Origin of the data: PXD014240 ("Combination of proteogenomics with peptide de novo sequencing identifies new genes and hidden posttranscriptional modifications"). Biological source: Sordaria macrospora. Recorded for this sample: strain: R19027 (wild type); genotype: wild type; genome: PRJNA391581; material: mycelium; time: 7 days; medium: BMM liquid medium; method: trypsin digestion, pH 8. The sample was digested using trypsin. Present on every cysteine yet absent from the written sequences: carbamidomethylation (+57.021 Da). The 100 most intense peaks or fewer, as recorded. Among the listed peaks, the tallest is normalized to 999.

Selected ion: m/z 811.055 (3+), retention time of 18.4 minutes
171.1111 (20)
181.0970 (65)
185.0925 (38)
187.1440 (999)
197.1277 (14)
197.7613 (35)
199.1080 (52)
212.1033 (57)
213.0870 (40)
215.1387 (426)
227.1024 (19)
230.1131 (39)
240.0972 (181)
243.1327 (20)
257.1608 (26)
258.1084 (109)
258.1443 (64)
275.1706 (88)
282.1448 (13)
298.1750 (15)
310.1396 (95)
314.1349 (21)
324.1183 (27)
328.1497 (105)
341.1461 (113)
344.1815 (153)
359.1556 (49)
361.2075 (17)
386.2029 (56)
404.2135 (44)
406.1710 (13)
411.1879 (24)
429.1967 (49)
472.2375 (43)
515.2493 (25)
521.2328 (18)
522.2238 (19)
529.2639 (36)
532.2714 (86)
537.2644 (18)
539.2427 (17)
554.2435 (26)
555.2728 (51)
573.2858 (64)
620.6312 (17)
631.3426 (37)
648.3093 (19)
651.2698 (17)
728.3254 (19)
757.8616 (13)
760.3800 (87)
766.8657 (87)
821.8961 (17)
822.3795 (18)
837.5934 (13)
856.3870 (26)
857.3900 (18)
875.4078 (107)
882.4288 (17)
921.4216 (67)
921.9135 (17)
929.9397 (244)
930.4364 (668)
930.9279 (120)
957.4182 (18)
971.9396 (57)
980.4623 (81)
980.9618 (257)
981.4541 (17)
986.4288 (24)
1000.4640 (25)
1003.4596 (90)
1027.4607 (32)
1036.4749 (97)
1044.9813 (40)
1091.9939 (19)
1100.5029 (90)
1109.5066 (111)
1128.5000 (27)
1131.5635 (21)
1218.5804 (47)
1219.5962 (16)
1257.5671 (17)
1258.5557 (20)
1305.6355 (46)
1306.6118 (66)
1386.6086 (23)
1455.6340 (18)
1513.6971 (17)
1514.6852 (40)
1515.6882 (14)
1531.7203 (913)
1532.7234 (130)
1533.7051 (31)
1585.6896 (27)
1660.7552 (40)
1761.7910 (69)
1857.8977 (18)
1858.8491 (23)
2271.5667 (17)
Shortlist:
1. TLEQTPTEPESSKQDEVQEQK	confident, 99%
Molecular formula: C100H163N27O43; Monoisotopic mass: 2430.1398 Da; Share of listed intensity explained: 73%; Backbone bonds with an ion: 17 of 20; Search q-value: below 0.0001; Species: Sordaria macrospora; Neutral mass: 2430.143 Da; Order not fixed by the main ion series: T1-L2, P9-E10, Q20-K21
Marked peaks: 171.1111 internal TP-28, 181.0970 internal TP-18, 187.1440 a2, 197.1277 b2-18, 199.1080 internal TP, 212.1033 internal QT-18, 215.1387 b2, 227.1024 internal EP, 230.1131 internal QT, 240.0972 internal EQ-18, 243.1327 internal LE, 257.1608 y2-18, 258.1084 internal EQ, 258.1443 y2-17, 275.1706 y2, 310.1396 internal PTE-18, 314.1349 internal PES, 328.1497 internal PTE, 341.1461 internal EQT-18, 344.1815 b3, 359.1556 internal EQT, 386.2029 y3-18, 404.2135 y3, 429.1967 y7-18^2+, 472.2375 b4, 515.2493 y4-17, 529.2639 internal PESSK, 532.2714 y4, 554.2435 internal PTEPE, 555.2728 b5-18, 573.2858 b5, 631.3426 y5, 757.8616 y13-17^2+, 760.3800 y6, 822.3795 y14-17^2+, 875.4078 y7, 882.4288 b8-18, 921.4216 y16-17^2+, 929.9397 y16^2+, 971.9396 y17-17^2+, 980.4623 y17^2+, 986.4288 y8-17, 1003.4596 y8, 1100.5029 y19-17^2+, 1109.5066 b10-17, 1131.5635 y9, 1218.5804 y10, 1305.6355 y11, 1513.6971 y13-18, 1514.6852 y13-17, 1515.6882 y13-17 13C, 1531.7203 y13, 1532.7234 y13 13C, 1660.7552 y14, 1761.7910 y15, 1858.8491 y16